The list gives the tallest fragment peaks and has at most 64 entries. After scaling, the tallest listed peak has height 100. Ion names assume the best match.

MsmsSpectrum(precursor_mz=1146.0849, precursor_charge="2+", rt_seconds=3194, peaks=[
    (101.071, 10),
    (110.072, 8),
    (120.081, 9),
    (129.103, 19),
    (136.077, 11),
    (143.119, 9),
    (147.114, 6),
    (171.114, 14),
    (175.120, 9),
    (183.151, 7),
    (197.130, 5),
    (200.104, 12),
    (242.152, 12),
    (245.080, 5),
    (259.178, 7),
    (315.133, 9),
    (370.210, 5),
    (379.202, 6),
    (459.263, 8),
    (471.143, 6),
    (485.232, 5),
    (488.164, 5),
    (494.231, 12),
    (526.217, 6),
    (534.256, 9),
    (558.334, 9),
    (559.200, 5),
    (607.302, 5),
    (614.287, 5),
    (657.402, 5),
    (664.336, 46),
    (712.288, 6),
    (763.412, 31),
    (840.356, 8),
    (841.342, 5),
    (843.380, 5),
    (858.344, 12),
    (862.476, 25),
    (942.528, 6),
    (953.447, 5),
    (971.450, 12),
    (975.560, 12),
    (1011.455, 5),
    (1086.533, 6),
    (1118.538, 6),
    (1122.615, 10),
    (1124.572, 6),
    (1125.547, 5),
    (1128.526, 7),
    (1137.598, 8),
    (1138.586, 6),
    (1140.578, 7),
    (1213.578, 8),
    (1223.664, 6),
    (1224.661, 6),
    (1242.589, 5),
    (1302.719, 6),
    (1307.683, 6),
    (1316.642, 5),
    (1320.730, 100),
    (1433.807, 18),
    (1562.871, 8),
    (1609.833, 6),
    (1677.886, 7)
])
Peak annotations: Q immonium 101.071, F immonium 120.081, y1-H2O 129.103, a2 143.119, y1 147.114, b2 171.114, AQ internal 200.104, b3 242.152, DE internal 245.080, AQD internal 315.133, b4 370.210, y3 379.202, LPTF internal 459.263, b5 485.232, QDED internal 488.164, y4 494.231, PTFLV internal 558.334, b6 614.287, PTFLVV internal 657.402, y6 664.336, b7-NH3 712.288, y7 763.412, b8-H2O 840.356, b8 858.344, y8 862.476, b9 971.450, y9 975.560, y10 1122.615, y11 1223.664, y11 isotope 1224.661, y12-H2O 1302.719, y12 1320.730, y13 1433.807, y14 1562.871, b15-H2O 1609.833, y15 1677.886
Best hit: GLAQDEDELPTFLVVGLDMTK, 99%
Mods: none
Molecular formula: C101H163N23O35S
Monoisotopic mass: 2290.1403 Da
Matched intensity: 73%
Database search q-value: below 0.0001
Organism: Nitratidesulfovibrio vulgaris
Neutral mass: 2290.155 Da

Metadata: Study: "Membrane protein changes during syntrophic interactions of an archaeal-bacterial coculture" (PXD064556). Organisms in this study: Nitratidesulfovibrio vulgaris str. Hildenborough and Methanococcus maripaludis S2. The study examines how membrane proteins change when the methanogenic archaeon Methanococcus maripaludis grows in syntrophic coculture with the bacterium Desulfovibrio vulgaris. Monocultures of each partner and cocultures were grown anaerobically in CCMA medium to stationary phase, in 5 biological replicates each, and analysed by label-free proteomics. Sample details: material: whole cells; medium: CCMA medium, anaerobic, 37 °C; time: stationary phase. Digestion of the proteins employed trypsin. Precursors were fragmented using HCD; instrument: Orbitrap Exploris 480.